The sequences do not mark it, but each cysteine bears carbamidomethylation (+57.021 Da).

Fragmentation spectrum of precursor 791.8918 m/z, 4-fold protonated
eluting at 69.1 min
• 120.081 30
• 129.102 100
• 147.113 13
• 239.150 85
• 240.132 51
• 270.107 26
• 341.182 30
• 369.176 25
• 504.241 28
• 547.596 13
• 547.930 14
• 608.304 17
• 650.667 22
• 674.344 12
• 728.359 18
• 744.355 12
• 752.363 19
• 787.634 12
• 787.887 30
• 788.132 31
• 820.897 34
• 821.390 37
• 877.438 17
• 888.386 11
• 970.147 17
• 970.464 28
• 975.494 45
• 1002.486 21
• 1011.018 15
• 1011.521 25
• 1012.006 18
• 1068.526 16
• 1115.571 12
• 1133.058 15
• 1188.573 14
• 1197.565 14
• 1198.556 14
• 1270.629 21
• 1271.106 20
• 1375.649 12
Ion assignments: y1-H2O (129.102), b2-H2O (239.150), b2-NH3 (240.132), y17^2 (975.494), y14^2 (820.897), parent-NH3^4+2i (788.132), b2-H2O^2 (120.081), parent-NH3^4+i (787.887), internal KPD (341.182), y4 (504.241), internal PDG (270.107), internal PDGV (369.176), y18^2+i (1011.521), y17^3 (650.667), y22^2 (1270.629), y9 (1002.486), y13^2 (752.363), b6-NH3 (608.304), y26^3 (970.147), y15^2 (877.438), y19^2 (1068.526), y18^2 (1011.018), y20^2 (1133.058), b11-NH3 (1198.556), y21-NH3^2 (1188.573), y14^3+i (547.930), b11-H2O (1197.565), y1 (147.113), y14^3 (547.596), y18^3 (674.344), y10 (1115.571), y12 (1375.649), parent-NH3^4 (787.634)
Suggested sequence: QKPDGVFQEDAPVIHQEMIGGLRN[Deamidated]NNEK (moderate, 65%) / QKPDGVFQEDAPVIHQEMIGGLRNN[Deamidated]NEK (very weak, 20%) / QKPDGVFQEDAPVIHQEMIGGLRNNN[Deamidated]EK (very weak, 10%)
Too few site-determining ions to place the modification firmly.
Protein match: Complement C3 (C3, P01024)
Neutral mass: 3163.538 Da

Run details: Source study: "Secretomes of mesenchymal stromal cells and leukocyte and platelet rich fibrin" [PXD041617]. The sample was taken from Homo sapiens. Experimental condition: material: L-PRF conditioned medium; extract: conditioned medium, 3 kDa ultrafiltration. Digested with trypsin. Mass spectrometer: LTQ Orbitrap Elite. Fragmentation method: HCD.